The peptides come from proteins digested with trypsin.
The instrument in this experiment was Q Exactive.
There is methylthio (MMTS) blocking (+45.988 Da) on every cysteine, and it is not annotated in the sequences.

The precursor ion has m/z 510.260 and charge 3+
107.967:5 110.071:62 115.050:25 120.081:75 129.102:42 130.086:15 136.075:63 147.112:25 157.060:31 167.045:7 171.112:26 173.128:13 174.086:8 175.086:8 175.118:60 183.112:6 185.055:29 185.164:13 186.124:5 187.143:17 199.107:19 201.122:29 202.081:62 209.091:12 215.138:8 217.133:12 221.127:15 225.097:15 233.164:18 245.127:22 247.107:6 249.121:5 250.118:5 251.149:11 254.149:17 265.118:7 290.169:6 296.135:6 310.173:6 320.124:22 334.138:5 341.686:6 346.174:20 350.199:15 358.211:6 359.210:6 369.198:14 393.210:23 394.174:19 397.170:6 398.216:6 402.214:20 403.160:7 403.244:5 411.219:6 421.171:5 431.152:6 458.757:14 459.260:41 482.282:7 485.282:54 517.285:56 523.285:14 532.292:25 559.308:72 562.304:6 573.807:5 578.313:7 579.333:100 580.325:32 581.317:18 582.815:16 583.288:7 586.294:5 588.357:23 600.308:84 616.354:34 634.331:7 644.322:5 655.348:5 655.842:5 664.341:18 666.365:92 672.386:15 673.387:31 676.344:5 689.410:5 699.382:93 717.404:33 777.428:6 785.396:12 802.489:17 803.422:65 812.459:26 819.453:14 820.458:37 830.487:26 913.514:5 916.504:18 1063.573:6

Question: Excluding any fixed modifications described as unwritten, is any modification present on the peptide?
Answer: No modification to report.

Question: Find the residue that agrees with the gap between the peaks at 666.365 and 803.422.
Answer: Taking the difference yields 137.057, in agreement with histidine (H), residue mass 137.059.

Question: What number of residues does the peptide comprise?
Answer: 13 residues in total.

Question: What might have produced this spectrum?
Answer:
1. SNYTFLHSPLGHR (prob. 0.99)

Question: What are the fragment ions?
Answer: 110.071 (imm(H)), 120.081 (imm(F)), 136.075 (imm(Y)), 174.086 (a2), 175.118 (y1), 185.055 (b2-NH3), 202.081 (b2), 290.169 (y5²⁺), 369.198 (y3), 393.210 (y7-H2O²⁺), 398.216 (int. FLH), 402.214 (y7²⁺), 458.757 (y8²⁺), 482.282 (y4), 523.285 (y9-H2O²⁺), 532.292 (y9²⁺), 562.304 (y5-NH3), 573.807 (y10-H2O²⁺), 579.333 (y5), 582.815 (y10²⁺), 664.341 (y11²⁺), 666.365 (y6), 803.422 (y7), 916.504 (y8), 1063.573 (y9)
Probably mixed in: TPFIPESVK (2+, m/z 509.28): 147.112 (y1), 199.107 (b2), 346.174 (b3), 459.260 (b4), 559.308 (y5), 672.386 (y6), 819.453 (y7)